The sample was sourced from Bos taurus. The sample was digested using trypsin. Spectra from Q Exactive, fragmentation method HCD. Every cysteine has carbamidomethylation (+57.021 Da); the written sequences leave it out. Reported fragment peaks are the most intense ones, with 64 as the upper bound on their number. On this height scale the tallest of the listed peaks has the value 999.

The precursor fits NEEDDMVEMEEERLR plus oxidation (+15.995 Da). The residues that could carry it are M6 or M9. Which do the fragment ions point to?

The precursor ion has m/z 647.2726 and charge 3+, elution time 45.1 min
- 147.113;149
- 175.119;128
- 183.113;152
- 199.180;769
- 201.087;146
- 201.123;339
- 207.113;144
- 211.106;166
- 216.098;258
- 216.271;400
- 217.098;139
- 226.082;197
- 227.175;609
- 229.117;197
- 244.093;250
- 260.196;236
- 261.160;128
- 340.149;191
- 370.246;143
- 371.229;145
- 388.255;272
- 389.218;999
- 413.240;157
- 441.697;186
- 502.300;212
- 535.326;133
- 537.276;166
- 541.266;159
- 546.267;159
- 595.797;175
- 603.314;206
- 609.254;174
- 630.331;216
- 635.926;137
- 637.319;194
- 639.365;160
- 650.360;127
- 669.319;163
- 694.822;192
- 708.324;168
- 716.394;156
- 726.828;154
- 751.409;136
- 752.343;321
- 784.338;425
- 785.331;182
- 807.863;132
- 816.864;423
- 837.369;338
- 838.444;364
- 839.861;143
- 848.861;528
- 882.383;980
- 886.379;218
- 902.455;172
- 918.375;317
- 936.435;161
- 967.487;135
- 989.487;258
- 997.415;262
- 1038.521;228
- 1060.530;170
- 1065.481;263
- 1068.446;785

Compatible with y8(2+) at 546.267 and y9(2+) at 595.797: M6. Not compatible: M9. NEEDDM[Oxidation]VEMEEERLR, modified at M6.

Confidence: good, 95%
Assignments: 175.119 (y1), 546.267 (y8(2+)), 595.797 (y9(2+)), 669.319 (y10(2+)), 726.828 (y11(2+)), 784.338 (y12(2+)), 848.861 (y13(2+)), 609.254 (y14(3+)), 244.093 (b2), 637.319 (y10-64(2+)), 752.343 (y12-64(2+)), 816.864 (y13-64(2+)), 839.861 (y13-18(2+)), 226.082 (b2-18), 216.098 (a2)